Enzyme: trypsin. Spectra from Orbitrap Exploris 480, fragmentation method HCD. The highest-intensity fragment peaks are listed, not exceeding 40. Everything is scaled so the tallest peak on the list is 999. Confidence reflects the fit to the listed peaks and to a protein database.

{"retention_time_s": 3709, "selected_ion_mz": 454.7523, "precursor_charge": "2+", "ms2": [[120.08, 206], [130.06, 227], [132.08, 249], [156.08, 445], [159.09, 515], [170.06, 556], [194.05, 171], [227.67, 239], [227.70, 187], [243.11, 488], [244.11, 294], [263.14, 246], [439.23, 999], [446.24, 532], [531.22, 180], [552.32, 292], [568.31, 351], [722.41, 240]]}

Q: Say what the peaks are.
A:
156.08 → y1
159.09 → immonium W
243.11 → y2
244.11 → b2
439.23 → y4
446.24 → precursor-NH3^2+
552.32 → y5
722.41 → y7

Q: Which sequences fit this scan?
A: WGLLPVSH
Match confidence: 99%